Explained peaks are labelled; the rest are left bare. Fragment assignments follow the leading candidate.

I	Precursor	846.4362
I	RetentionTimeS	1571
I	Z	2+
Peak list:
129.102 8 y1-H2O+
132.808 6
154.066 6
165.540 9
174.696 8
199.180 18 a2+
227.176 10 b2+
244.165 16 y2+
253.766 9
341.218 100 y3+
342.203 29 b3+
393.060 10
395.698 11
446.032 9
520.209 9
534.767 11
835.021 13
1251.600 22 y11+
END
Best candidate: LLDVSNNDFYGIPPK 90%
Molecular formula: C78H118N18O24 | Backbone bonds with an ion: 5 of 14 | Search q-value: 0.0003 | Measured neutral mass: 1690.858 Da

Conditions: Experimental condition: organism: Arabidopsis thaliana; strain: Columbia; material: native 2D gel piece of submerged culture medium; genotype: wild type; medium: B5 liquid medium with 1% sucrose; extract: in-gel Lys-C/trypsin digest. The protein sample was treated with trypsin for digestion. Peptides were fragmented with HCD and the spectra were recorded on Q Exactive.